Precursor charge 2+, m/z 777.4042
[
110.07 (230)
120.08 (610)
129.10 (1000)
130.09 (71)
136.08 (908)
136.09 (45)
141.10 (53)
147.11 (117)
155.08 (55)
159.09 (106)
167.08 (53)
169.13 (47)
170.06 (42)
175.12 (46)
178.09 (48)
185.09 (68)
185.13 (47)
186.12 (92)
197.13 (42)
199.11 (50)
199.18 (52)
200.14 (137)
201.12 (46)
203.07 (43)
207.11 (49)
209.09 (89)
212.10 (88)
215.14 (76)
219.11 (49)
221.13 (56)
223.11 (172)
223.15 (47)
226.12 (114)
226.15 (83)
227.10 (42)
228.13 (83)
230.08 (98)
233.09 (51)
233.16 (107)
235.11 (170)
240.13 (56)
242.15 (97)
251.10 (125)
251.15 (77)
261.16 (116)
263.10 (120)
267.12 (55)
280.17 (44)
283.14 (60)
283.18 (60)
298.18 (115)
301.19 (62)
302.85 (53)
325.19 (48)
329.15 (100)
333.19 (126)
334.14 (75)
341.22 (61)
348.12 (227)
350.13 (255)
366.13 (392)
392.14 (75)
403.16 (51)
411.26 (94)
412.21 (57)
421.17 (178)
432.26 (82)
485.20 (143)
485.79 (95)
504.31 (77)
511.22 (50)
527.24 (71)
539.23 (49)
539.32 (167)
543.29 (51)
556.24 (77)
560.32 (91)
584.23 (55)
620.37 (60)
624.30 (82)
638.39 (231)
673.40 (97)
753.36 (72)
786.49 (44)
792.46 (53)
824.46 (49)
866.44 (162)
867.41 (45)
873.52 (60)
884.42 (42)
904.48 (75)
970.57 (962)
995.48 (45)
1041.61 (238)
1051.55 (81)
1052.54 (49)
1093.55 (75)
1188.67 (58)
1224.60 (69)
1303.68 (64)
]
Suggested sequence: YSDFAPSLLQVWK [near certain, 99%]
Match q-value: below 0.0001
Protein match: Regulator of nonsense transcripts 2 (Upf2, A2AT37)
Precursor neutral mass: 1552.794 Da
Order not shown by the fragments: Y1-S2
Ion assignments:
- y1, 147.11
- y2, 333.19
- y3, 432.26
- y4, 560.32
- y5, 673.40
- y6, 786.49
- y7, 873.52
- y8, 970.57
- y8^2+, 485.79
- y9, 1041.61
- y10, 1188.67
- b2, 251.10
- b3, 366.13
- b5, 584.23
- y1-H2O, 129.10
- y1-NH3, 130.09
- y4-NH3, 543.29
- b2-H2O, 233.09
- b3-H2O, 348.12
- a2, 223.11
- a5, 556.24
- internal PS-H2O, 167.08
- internal PS, 185.09
- internal QV-CO, 200.14
- internal SL, 201.12
- internal SD, 203.07
- internal FA, 219.11
- internal QV, 228.13
- internal DF-CO, 235.11
- internal LQ, 242.15
- internal DF, 263.10
- internal PSL-H2O, 280.17
- internal PSL, 298.18
- internal DFA, 334.14
- internal LQV, 341.22
- internal SDF, 350.13
- internal PSLL, 411.26
- internal SDFA, 421.17
- internal PSLLQ, 539.32
- internal PSLLQV, 638.39
- imm. F, 120.08
- imm. Y, 136.08
- imm. W, 159.09

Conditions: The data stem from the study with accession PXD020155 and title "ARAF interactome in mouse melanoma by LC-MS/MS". The sample was obtained from Mus musculus. Sample conditions: strain: NRAS-mutated mouse melanoma cells; material: cultured melanoma cells; medium: HAM F-12 with 10% fetal bovine serum; extract: anti-ARAF immunoprecipitation, on-bead tryptic digest. The digesting enzyme was trypsin. Instrument: Q Exactive HF-X; fragmentation: HCD.